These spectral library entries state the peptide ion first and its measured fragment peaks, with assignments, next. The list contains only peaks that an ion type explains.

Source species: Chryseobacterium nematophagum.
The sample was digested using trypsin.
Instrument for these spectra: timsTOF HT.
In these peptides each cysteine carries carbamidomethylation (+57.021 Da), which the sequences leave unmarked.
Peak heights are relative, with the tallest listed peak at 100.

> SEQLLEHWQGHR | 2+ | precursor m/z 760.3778
345.143 = 2 = b3, 458.227 = 3 = b4, 497.259 = 2 = y4, 571.311 = 1 = b5,
683.338 = 5 = y5, 700.352 = 1 = b6, 809.417 = 1 = a7, 820.398 = 6 = y6,
837.408 = 1 = b7, 949.441 = 5 = y7, 1062.523 = 4 = y8, 1151.547 = 1 = b9,
1175.609 = 3 = y9, 1286.641 = 2 = y10-17, 1303.673 = 3 = y10, 1432.712 = 1 = y11,
1519.745 = 100 = parent
Confidence: very strong

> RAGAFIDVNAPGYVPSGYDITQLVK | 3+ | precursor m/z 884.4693
318.147 = 4 = internal PGY, 389.222 = 1 = internal GAFI, 417.212 = 3 = internal PGYV, 503.271 = 2 = b5,
556.798 = 2 = b11(2+), 585.304 = 5 = b12(2+), 588.374 = 3 = y5, 616.358 = 4 = b6,
657.834 = 4 = b13-18(2+), 658.325 = 4 = b13-17(2+), 660.367 = 5 = y12(2+), 731.386 = 4 = b7,
808.423 = 1 = b16(2+), 816.480 = 2 = y7, 830.453 = 8 = b8, 944.494 = 9 = b9,
979.551 = 2 = y8, 987.535 = 3 = a10, 1015.532 = 45 = b10, 1151.591 = 2 = b12-18,
1169.604 = 6 = b12, 1220.654 = 100 = y11, 1304.678 = 14 = a13, 1319.719 = 4 = y12,
1332.670 = 34 = b13, 1413.715 = 8 = b14-18, 1431.740 = 28 = b14, 1482.791 = 2 = y13,
1636.860 = 29 = y15, 1707.898 = 2 = y16, 2505.282 = 1 = b24, 2651.397 = 2 = parent
Confidence: very strong